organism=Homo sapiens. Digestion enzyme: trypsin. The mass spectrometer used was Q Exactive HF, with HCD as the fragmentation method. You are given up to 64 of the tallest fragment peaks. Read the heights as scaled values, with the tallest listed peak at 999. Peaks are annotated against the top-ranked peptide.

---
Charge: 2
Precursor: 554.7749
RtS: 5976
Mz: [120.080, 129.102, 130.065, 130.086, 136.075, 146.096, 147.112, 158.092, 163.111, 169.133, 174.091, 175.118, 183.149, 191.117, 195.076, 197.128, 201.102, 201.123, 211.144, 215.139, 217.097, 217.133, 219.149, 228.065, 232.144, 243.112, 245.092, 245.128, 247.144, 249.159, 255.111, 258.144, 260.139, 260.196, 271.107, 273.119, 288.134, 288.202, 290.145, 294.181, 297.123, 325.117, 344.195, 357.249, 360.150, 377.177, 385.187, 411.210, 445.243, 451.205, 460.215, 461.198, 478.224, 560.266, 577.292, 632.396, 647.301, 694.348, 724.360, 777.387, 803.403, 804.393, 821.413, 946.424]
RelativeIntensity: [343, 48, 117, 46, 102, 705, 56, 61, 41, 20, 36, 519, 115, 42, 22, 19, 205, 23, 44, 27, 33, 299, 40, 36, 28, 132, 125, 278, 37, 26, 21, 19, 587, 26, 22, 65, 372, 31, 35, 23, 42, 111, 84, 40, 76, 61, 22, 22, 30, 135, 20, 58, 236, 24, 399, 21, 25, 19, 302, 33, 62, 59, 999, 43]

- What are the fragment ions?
  175.118 y1+ +R | 290.145 y2+ +D | 377.177 y3+ +S | 478.224 y4+ +T | 577.292 y5+ +V | 724.360 y6+ +F | 821.413 y7+ +P | 411.210 y7++ | 174.091 b1+ +[Delta:H(2)C(2)]-F | 288.134 b2+ +N | 385.187 b3+ +P | 158.092 y1-NH3+ | 273.119 y2-NH3+ | 360.150 y3-NH3+ | 460.215 y4-H2O+ | 461.198 y4-NH3+ | 560.266 y5-NH3+ | 803.403 y7-H2O+ | 804.393 y7-NH3+ | 271.107 b2-NH3+ | 146.096 a1+ | 260.139 a2+ | 201.123 VT internal | 217.133 PF-CO internal | 219.149 FV-CO internal | 245.128 PF internal | 247.144 FV internal | 344.195 PFV internal | 445.243 PFVT internal | 647.301 PFVTSD internal | 120.080 immonium F

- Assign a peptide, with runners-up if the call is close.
  [Delta:H(2)C(2)]-FNPFVTSDR (85%)

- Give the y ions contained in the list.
  y1, y2, y3, y4, y5, y6 and y7.

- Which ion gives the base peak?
  The identity of the m/z 821.413 peak is y7+: the last 7 residues (PFVTSDR), charge 1+.

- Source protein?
  Ribosomal protein uL24-like (RPL26L1, Q9UNX3), residues 3 to 11 (other genes whose proteins hold it: 1).